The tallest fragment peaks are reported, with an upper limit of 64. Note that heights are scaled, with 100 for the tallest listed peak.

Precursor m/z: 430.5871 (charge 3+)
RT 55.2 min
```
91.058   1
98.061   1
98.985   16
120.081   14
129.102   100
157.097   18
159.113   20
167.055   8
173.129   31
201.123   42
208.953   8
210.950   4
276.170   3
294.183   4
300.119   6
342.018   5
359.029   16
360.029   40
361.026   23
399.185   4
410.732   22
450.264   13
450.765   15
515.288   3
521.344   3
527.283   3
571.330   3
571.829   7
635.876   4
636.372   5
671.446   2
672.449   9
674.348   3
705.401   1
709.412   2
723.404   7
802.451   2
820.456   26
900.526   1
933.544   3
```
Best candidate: GVSLLPSDVKFK
Reliability: 0.99
Close rivals: n/a
Elemental formula: C60H100N14O17
Theoretical neutral mass: 1288.7391 Da
Error: +0.3 ppm
Explained intensity: 60%
Bond coverage: 7 of 11
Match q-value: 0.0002
Organism: Mus musculus
Measured neutral mass: 1288.739 Da
Order not shown by the fragments: G1-V2, S3-L4, V9-K10, F11-K12
What each peak is:
| m/z | ion |
|---|---|
| 120.081 | imm. F |
| 129.102 | a2 |
| 157.097 | b2 |
| 173.129 | internal-SL-CO |
| 201.123 | internal-SL |
| 276.170 | y2-H2O |
| 294.183 | y2 |
| 300.119 | internal-PSD |
| 399.185 | internal-PSDV |
| 410.732 | y7(2+) |
| 521.344 | y4 |
| 527.283 | internal-PSDVK |
| 636.372 | y5 |
| 674.348 | internal-PSDVKF |
| 723.404 | y6 |
| 802.451 | y7-H2O |
| 820.456 | y7 |
| 933.544 | y8 |

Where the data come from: Taxon: Mus musculus. Conditions of this sample: material: nuclear extract; extract: GFP-trap immunoprecipitate. The proteins underwent trypsin digestion. Fragment spectra were generated by HCD and measured on Q Exactive HF-X.